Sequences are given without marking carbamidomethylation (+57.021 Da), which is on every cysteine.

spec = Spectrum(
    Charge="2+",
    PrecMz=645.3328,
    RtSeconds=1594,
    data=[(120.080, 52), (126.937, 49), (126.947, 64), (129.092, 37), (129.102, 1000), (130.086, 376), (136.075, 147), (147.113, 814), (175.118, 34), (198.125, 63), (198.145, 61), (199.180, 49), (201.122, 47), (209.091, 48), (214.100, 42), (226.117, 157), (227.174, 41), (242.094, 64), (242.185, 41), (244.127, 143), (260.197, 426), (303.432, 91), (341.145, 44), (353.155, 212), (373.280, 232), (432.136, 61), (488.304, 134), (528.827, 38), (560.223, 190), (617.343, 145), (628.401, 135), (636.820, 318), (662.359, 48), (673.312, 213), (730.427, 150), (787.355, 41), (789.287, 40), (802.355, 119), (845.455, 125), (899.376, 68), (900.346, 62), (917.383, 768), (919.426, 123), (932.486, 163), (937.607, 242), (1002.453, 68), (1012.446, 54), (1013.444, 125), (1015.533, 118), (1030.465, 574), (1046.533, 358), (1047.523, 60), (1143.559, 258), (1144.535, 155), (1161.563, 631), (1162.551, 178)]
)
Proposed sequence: KDNSDIEDIIK (0.99)
Chemical formula: C54H92N14O22 | Monoisotopic mass: 1288.6511 Da | Intensity explained: 79% | Cleavages seen: 10 of 10 | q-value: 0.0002 | Precursor neutral mass: 1288.651 Da | Residues whose order the peaks leave open: none
Peak annotations:
mz,ion
129.102,y1-H2O
130.086,y1-NH3
147.113,y1
199.180,internal-II-CO
226.117,b2-H2O
227.174,internal-II
242.185,y2-H2O
244.127,b2
260.197,y2
341.145,b3-NH3
373.280,y3
432.136,internal-DNSD
488.304,y4
560.223,b5
617.343,y5
636.820,p-NH3 2+
673.312,b6
730.427,y6
802.355,b7
845.455,y7
899.376,b8-H2O
900.346,b8-NH3
917.383,b8
932.486,y8
1012.446,b9-H2O
1013.444,b9-NH3
1030.465,b9
1046.533,y9
1143.559,b10
1144.535,y10-NH3
1161.563,y10
Probably mixed in: TNHPLVPVSVVK [z=2] - b3 353.155, y6 628.401, b6 662.359, y9 937.607

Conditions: The digesting enzyme was trypsin. Fragmentation was carried out by HCD.